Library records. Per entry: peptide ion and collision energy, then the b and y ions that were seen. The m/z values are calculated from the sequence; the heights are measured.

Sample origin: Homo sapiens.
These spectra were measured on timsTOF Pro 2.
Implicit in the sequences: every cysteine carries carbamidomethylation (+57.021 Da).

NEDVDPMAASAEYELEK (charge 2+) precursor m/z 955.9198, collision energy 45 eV
359.120 100 b3
458.188 52 b4
518.282 23 y4
573.215 55 b5
681.345 39 y5
810.388 16 y6
872.345 33 b8
881.425 42 y7
968.457 28 y8
1039.494 16 y9
1110.531 28 y10
1241.572 29 y11
1338.625 19 y12
1453.651 36 y13

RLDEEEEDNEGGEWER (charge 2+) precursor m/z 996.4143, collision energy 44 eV
385.219 76 b3
490.241 57 y3
514.262 68 b4
643.305 47 b5
676.305 19 y5
733.326 100 y6
772.347 51 b6
862.369 64 y7
901.390 41 b7
976.412 37 y8
1016.417 73 b8
1130.460 16 b9
1220.481 33 y10
1259.502 33 b10
1373.545 12 b12
1478.567 32 y12
1502.588 24 b13

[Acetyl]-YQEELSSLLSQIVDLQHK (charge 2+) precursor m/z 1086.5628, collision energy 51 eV
334.140 46 b2
879.373 43 b7
980.552 33 y8
992.457 100 b8
1067.584 42 y9
1180.668 43 y10
1192.573 37 b10
1293.753 41 y11

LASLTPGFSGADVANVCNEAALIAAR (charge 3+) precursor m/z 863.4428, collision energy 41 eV
317.193 100 y3
385.245 28 b4
407.743 17 y8 2+
430.277 53 y4
486.292 60 b5
543.361 38 y5
614.398 43 y6
640.366 58 b7
685.436 91 y7
787.435 74 b8
814.478 37 y8
874.467 20 b9
928.521 51 y9
1002.525 38 b11
1003.492 13 y20 2+
1052.018 72 y21 2+
1088.552 27 y10
1102.542 39 y22 2+
1117.552 44 b12
1187.620 57 y11
1287.658 31 b14
1301.663 62 y12
1372.700 39 y13
1401.701 25 b15

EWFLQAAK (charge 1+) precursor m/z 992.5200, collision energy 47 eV
289.187 100 y3
316.129 7 b2
417.246 55 y4
463.198 84 b3
530.330 71 y5
576.282 68 b4
677.398 39 y6
704.340 82 b5
775.377 47 b6
846.414 87 b7
863.477 55 y7

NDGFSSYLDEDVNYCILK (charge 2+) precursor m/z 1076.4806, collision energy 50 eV
230.077 82 b2
287.099 100 b3
521.199 66 b5
533.312 77 y4
608.231 73 b6
696.375 84 y5
810.418 61 y6
1024.513 66 y8
1128.448 28 b10
1153.556 44 y9
1268.583 48 y10
1381.667 48 y11
1456.586 44 b13

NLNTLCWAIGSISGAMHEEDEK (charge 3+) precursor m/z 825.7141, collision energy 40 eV
228.134 45 b2
276.155 96 y2
342.177 100 b3
393.667 62 y6 2+
443.225 91 b4
520.225 56 y4
556.309 54 b5
566.732 5 y10 2+
649.268 25 y5
666.790 49 y12 2+
695.301 41 y13 2+
716.340 24 b6
751.843 50 y14 2+
786.326 27 y6
787.362 75 y15 2+
880.401 88 y16 2+
902.419 49 b7
917.367 11 y7
960.417 68 y17 2+
973.456 40 b8
988.404 10 y8
1016.959 39 y18 2+
1045.426 38 y9
1067.483 51 y19 2+
1086.540 50 b9
1124.504 28 y20 2+
1132.458 55 y10
1245.542 28 y11
1389.595 28 y13
1502.679 5 y14

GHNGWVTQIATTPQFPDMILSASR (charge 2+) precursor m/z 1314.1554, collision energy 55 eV
533.304 60 y5
552.231 58 b5
752.347 15 b7
777.429 100 y7
993.490 9 b9
1266.623 47 b12
1361.688 49 y12

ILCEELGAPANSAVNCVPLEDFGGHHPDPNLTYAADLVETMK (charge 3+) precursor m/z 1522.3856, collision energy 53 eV
379.201 72 y3
508.244 39 y4
607.312 79 y5
645.291 100 b5
720.396 68 y6
758.375 99 b6
815.397 70 b7
886.434 43 b8
906.460 53 y8
977.497 52 y9
983.487 32 b9
1425.704 36 b14